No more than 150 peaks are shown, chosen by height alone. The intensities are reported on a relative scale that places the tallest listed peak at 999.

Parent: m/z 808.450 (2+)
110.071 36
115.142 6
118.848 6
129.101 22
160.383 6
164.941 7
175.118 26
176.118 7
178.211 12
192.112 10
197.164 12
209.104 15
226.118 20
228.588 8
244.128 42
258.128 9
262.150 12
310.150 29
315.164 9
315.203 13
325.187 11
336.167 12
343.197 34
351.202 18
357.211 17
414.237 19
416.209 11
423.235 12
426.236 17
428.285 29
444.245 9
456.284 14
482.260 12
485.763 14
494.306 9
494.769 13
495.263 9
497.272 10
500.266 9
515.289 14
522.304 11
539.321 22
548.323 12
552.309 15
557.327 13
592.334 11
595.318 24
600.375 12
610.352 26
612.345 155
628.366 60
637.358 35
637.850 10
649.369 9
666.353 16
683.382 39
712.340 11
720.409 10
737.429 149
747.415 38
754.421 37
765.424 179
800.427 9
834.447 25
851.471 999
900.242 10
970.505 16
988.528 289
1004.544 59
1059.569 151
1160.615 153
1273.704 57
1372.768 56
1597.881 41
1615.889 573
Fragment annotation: y9 851.471; precursor 1615.889; y10 988.528; b7 765.424; y6 612.345; y12 1160.615; y11 1059.569; a7 737.429; b6 628.366; b10 1004.544; y13 1273.704; y14 1372.768; b2 244.128; y7 683.382; b7-H2O 747.415; y8 754.421; Imm-H 110.071; y13(2+) 637.358; b3 343.197; a4 428.285; internal TAH 310.150; b6-H2O 610.352; y1 175.118; y9-NH3 834.447; y6-NH3 595.318; b5-H2O 539.321; b2-H2O 226.118; internal PGPV 351.202; y9(2+) 426.236; y7-NH3 666.353; internal AH 209.104; y10-H2O(2+) 485.763; y5 515.289; b4 456.284; b5 557.327; y10(2+) 494.769; a3 315.203; internal LTAH 423.235; y2 262.150; b3-H2O 325.187
Peptide matches: {"KDVLTAHPAAPGPVSR": "very high"}
Calculated monoisotopic mass: 1614.8842 Da
Share of listed intensity explained: 90%
Backbone bonds with an ion: 12 of 15
Observed mass: 1614.885 Da
Order taken from the database: K1-D2, G12-V14

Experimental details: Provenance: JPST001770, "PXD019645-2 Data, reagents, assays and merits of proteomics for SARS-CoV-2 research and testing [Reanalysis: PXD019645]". Digestion enzyme: trypsin. The mass spectrometer was Orbitrap Fusion Lumos.